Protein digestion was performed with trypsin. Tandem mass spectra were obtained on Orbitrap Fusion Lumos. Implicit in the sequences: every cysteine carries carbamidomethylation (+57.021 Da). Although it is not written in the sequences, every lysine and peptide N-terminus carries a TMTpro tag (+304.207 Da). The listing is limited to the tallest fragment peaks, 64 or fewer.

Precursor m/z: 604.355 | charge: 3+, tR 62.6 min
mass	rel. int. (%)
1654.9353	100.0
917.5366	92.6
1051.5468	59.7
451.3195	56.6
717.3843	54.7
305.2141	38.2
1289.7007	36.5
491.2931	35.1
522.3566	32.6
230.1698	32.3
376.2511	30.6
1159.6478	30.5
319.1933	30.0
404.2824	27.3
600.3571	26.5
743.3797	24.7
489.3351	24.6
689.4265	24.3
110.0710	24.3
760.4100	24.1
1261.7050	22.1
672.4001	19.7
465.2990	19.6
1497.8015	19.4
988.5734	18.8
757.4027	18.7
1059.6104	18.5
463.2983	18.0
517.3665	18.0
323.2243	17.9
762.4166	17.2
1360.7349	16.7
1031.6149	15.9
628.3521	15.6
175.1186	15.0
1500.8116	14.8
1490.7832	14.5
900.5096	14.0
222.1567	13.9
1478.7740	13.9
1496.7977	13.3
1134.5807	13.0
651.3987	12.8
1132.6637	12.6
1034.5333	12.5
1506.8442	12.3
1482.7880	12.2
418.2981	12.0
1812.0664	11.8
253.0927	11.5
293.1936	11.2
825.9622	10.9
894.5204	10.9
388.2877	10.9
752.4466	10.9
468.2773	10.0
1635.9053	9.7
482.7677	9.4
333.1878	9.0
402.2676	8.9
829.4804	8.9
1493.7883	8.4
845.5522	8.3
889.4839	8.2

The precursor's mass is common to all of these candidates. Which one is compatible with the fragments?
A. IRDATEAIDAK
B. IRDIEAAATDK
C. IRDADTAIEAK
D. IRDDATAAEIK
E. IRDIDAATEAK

Answer: E (IRDIDAATEAK). b and y ions that find a matching peak: 7 for A, 4 for B, 7 for C, 4 for D and 12 for E.

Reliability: high, 99%
Assigned peaks:
ion	m/z
y1	451.3195
y2	522.3566
y3	651.3987
y4	752.4466
y6	894.5204
b1	418.2981
b3	689.4265
b5	917.5366
b6	988.5734
b7	1059.6104
b9	1289.7007
b10	1360.7349
b3-NH3	672.4001
b5-NH3	900.5096
a7	1031.6149
a9	1261.7050
intact tag	305.2141